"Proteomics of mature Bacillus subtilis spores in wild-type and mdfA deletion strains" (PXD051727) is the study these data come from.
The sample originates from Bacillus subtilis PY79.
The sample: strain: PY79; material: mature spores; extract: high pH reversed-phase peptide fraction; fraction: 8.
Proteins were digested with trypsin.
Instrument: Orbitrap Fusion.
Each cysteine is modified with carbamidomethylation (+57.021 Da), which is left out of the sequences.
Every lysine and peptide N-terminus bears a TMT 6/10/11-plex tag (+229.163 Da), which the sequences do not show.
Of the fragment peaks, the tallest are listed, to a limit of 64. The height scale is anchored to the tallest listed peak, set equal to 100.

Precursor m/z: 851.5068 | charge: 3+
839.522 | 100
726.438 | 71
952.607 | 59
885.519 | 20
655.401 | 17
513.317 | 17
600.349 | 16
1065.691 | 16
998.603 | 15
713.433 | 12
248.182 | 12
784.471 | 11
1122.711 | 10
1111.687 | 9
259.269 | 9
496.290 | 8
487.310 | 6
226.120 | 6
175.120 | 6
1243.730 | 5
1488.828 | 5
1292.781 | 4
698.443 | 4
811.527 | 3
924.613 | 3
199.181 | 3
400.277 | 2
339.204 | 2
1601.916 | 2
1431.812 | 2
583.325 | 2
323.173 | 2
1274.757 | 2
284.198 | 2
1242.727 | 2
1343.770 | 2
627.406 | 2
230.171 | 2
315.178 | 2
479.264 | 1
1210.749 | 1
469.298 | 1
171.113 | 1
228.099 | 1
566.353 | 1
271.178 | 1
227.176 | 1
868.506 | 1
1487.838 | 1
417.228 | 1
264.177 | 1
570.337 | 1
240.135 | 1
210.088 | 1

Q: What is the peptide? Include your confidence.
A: GISPAALIIGSTMLITALSPQIR (confident, 99%)

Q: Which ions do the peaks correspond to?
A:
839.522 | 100 b7
726.438 | 71 b6
952.607 | 59 b8
885.519 | 20 y8
655.401 | 17 b5
513.317 | 17 y4
600.349 | 16 y5
1065.691 | 16 b9
998.603 | 15 y9
713.433 | 12 y6
248.182 | 12 n/a
784.471 | 11 y7
1122.711 | 10 b10
1111.687 | 9 y10
259.269 | 9 n/a
496.290 | 8 y4-NH3
487.310 | 6 b3
226.120 | 6 internal-PQ
175.120 | 6 y1
1243.730 | 5 n/a
1488.828 | 5 n/a
1292.781 | 4 b12-H2O
698.443 | 4 a6
811.527 | 3 a7
924.613 | 3 a8
199.181 | 3 internal-LI-CO
400.277 | 2 b2
339.204 | 2 internal-PQI
1601.916 | 2 n/a
1431.812 | 2 n/a
583.325 | 2 y5-NH3
323.173 | 2 n/a
1274.757 | 2 n/a
284.198 | 2 internal-IIG
1242.727 | 2 y11
1343.770 | 2 y12
627.406 | 2 a5
230.171 | 2 intact tag
315.178 | 2 n/a
479.264 | 1 n/a
1210.749 | 1 n/a
469.298 | 1 b3-H2O
171.113 | 1 internal-IG
228.099 | 1 n/a
566.353 | 1 b4-H2O
271.178 | 1 y2-NH3
227.176 | 1 internal-LI
868.506 | 1 n/a
1487.838 | 1 y14
417.228 | 1 n/a
264.177 | 1 n/a
570.337 | 1 n/a
240.135 | 1 internal-PAA
210.088 | 1 n/a